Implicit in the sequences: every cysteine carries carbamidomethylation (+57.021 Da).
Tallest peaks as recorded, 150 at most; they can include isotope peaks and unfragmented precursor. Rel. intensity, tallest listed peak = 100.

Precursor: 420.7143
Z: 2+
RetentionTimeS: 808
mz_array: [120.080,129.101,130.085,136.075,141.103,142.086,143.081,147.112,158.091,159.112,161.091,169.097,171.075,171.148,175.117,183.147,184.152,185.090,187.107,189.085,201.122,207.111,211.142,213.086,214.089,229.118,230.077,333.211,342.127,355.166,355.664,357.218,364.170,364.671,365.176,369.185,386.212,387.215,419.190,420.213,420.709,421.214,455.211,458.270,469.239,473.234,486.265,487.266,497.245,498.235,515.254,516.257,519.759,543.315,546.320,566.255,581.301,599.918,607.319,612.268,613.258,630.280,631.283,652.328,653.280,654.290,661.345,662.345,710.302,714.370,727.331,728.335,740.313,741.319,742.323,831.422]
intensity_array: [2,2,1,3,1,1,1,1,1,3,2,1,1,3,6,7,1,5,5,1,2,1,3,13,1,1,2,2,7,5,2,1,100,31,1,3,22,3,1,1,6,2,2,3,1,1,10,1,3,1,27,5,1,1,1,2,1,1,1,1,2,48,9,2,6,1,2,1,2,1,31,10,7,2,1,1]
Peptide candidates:
* LPDEPNR | 99%
Modifications: none; Molecular formula: C35H57N11O13; Bonds covered: 5 of 6; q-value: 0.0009; Residues the ladder does not order: P5-N6
Fragment annotation: y1-NH3+ 158.091, y1+ 175.117, a2+ 183.147, a2+ iso1 184.152, int. PD-CO 185.090, b2+ 211.142, int. PD 213.086, int. PD iso1 214.089, int. PDE 342.127, y6-H2O++ 355.166, y6-H2O++ iso1 355.664, y6++ 364.170, y6++ iso1 364.671, y6++ iso2 365.176, y3-NH3+ 369.185, y3+ 386.212, y3+ iso1 387.215, precursor++ 420.709, precursor++ iso1 421.214, b4+ 455.211, y4-H2O+ 497.245, y4+ 515.254, y4+ iso1 516.257, y5-H2O+ 612.268, y5-NH3+ 613.258, y5+ 630.280, y5+ iso1 631.283, y6-NH3+ 710.302, y6+ 727.331, y6+ iso1 728.335

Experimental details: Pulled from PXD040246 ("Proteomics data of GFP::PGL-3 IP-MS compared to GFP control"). Sampled organism(s): Caenorhabditis elegans. The sample: material: embryos; treatment: heat stress (26 °C); extract: GFP-Trap immunoprecipitation. Digestion was done with trypsin. The peptide ions were fragmented by HCD; the mass spectrometer was Orbitrap Exploris 480.